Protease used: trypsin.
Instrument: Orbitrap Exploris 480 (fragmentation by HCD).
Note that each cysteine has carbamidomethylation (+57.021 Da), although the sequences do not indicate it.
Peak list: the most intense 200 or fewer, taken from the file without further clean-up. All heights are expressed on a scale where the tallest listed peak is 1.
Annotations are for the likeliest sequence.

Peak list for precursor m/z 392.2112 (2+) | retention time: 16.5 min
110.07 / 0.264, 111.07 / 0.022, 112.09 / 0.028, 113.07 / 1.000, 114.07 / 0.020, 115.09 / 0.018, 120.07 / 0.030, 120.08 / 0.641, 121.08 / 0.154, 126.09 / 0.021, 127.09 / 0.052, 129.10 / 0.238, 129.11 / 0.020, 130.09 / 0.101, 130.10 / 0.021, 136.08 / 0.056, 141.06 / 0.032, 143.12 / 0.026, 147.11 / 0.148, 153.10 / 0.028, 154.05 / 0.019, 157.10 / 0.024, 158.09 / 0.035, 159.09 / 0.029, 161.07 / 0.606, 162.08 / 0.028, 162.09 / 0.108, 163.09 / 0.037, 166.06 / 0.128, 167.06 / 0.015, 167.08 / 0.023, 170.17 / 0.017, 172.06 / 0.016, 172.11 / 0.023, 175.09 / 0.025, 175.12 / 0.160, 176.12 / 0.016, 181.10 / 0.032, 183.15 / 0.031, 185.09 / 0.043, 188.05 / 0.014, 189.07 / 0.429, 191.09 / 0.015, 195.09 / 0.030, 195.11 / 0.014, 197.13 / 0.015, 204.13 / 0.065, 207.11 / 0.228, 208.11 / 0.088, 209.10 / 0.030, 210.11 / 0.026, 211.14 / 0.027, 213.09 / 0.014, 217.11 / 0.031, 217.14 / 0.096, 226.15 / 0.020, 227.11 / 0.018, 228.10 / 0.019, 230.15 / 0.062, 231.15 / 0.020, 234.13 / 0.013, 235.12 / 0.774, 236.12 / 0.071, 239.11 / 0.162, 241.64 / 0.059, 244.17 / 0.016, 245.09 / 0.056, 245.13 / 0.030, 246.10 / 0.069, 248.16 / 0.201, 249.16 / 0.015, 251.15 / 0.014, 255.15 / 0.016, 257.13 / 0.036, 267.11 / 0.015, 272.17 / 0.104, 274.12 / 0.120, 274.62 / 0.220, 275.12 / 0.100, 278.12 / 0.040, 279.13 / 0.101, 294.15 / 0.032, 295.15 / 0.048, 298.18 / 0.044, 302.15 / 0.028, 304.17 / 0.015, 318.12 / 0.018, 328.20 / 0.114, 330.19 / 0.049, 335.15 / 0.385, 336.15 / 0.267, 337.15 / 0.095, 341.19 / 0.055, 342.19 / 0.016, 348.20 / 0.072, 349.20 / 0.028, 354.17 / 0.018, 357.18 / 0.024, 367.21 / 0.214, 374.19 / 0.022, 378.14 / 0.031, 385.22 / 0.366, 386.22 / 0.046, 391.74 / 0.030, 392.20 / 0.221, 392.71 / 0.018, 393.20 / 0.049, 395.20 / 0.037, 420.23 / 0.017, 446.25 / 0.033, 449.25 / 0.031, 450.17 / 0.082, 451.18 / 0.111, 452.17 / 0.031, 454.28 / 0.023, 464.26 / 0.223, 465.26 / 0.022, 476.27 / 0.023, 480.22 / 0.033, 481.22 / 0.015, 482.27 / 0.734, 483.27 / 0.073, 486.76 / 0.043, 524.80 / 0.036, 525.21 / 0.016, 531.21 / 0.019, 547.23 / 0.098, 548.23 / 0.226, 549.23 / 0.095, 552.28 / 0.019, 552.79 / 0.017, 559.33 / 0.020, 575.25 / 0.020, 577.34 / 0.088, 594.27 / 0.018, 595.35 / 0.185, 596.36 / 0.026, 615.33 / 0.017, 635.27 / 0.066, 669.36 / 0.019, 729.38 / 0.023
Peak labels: 147.11: y1 +K; 248.16: y2 +T; 385.22: y3 +H; 482.27: y4 +P; 241.64: y4(2+); 595.35: y5 +L; 298.18: y5(2+); 189.07: b2 +GM; 302.15: b3 +L; 129.10: y1-H2O; 130.09: y1-NH3; 230.15: y2-H2O; 367.21: y3-H2O; 464.26: y4-H2O; 577.34: y5-H2O; 161.07: a2; 348.20: internal LPH; 449.25: internal LPHT; 110.07: immonium H; 111.07: immonium H iso1; 130.10: y1-H2O iso1; 162.08: a2 iso1; 231.15: y2-H2O iso1; 249.16: y2 iso1; 386.22: y3 iso1; 465.26: y4-H2O iso1; 483.27: y4 iso1; 596.36: y5 iso1
Peptide matches:
* GMLPHTK 0.95
Molecular formula: C34H58N10O9S
Share of listed intensity explained: 34%
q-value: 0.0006
Precursor neutral mass: 782.408 Da